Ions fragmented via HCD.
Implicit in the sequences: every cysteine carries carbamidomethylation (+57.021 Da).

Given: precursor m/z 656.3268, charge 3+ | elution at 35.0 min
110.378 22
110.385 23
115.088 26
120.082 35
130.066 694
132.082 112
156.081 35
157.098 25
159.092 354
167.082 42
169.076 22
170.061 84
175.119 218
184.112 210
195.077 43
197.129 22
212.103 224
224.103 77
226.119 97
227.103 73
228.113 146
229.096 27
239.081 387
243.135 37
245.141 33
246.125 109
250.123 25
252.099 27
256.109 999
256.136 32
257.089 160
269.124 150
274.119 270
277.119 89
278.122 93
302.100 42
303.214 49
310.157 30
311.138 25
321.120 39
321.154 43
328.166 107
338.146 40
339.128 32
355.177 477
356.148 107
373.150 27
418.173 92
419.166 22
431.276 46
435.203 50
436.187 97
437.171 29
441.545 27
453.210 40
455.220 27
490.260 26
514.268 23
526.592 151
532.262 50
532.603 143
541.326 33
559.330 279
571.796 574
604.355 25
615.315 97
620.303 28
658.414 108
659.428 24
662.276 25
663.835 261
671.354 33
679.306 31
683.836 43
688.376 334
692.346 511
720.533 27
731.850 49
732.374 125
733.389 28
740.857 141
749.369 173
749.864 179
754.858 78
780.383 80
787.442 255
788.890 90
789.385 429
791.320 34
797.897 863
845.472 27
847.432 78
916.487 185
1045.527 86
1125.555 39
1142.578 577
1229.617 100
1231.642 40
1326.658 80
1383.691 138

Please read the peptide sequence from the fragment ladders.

Precursor m/z 656.3268 at 3+ works out to 1965.959 Da neutral mass.

We read the y series from the C-terminus, starting from water plus a proton (19.018):
y1 175.119: +156.101 = R
y2 303.214: +128.095 = K
y3 431.276: +128.062 = Q
y4 559.330: +128.054 = Q
y5 688.376: +129.046 = E
y6 787.442: +99.066 = V
y7 916.487: +129.045 = E
y8 1045.527: +129.040 = E
y9 1142.578: +97.051 = P
y10 1229.617: +87.039 = S
y11 1326.658: +97.041 = P
y12 1383.691: +57.033 = G
Last y ion to MH+: 583.27 = a gap (residues unknown)

That gives <583.27>GPSPEEVEQQKR; these steps do not settle the rest.

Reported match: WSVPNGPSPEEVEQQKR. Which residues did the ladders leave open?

The gap of 583.27 is WSVPN, calculated 583.275.
Total: 1965.954 Da calculated, 1965.959 Da from the precursor.

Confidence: near certain, 99%
Annotation:
- 159.092: Imm-W
- 175.119: y1
- 197.129: int(VP)
- 212.103: int(PN)
- 227.103: int(PE)
- 246.125: a2
- 256.109: b2-18
- 269.124: int(PNG)
- 274.119: b2
- 303.214: y2
- 355.177: b3-18
- 356.148: int(PEE)
- 431.276: y3
- 453.210: int(PNGPS)
- 514.268: y8-18^2
- 559.330: y4
- 571.796: y9^2
- 615.315: y10^2
- 663.835: y11^2
- 671.354: y5-17
- 683.836: y12-17^2
- 688.376: y5
- 692.346: y12^2
- 740.857: y13-17^2
- 749.369: y13^2
- 749.864: y13^2+i
- 787.442: y6
- 788.890: y14-18^2
- 789.385: y14-17^2
- 797.897: y14^2
- 847.432: y15^2
- 916.487: y7
- 1045.527: y8
- 1125.555: y9-17
- 1142.578: y9
- 1229.617: y10
- 1326.658: y11
- 1383.691: y12